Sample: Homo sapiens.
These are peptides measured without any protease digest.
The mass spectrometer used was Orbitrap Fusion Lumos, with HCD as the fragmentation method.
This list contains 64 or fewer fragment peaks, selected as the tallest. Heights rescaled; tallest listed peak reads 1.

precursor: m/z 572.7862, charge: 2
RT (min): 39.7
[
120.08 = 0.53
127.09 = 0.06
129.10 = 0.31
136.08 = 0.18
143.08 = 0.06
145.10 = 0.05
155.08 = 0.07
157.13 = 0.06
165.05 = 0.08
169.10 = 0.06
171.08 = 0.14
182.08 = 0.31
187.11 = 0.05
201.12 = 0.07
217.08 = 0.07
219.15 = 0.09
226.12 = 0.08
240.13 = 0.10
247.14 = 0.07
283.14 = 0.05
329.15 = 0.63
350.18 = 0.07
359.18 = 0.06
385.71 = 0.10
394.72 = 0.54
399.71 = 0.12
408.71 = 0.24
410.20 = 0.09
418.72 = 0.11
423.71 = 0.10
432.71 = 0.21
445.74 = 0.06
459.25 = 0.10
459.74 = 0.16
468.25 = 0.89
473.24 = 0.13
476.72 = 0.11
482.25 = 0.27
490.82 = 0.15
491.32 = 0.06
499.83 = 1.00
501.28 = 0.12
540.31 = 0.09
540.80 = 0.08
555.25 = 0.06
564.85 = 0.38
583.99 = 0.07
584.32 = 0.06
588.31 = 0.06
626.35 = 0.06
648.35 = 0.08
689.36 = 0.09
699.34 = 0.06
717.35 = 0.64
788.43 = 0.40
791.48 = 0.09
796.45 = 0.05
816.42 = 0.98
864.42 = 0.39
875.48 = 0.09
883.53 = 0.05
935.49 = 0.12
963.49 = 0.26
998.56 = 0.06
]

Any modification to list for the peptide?
No, nothing to report.

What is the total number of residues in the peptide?
9 residues long.

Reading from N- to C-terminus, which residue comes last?
Tyrosine (Y).

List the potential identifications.
RSKESEVFY, almost certain, 99%

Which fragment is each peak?
* 120.08 = imm. F
* 136.08 = imm. Y
* 182.08 = y1
* 329.15 = y2
* 350.18 = b6-H2O++
* 359.18 = b6++
* 399.71 = b7-H2O++
* 408.71 = b7++
* 473.24 = b8-H2O++
* 482.25 = b8++
* 501.28 = b4
* 588.31 = b5
* 689.36 = a6
* 699.34 = b6-H2O
* 717.35 = b6
* 788.43 = a7
* 816.42 = b7
* 935.49 = a8
* 963.49 = b8

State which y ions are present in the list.
y1 and y2.

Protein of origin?
Hypoxia-inducible factor 1-alpha (HIF1A, Q16665), residues 30 to 38.

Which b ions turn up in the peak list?
b4, b5, b6, b7 and b8.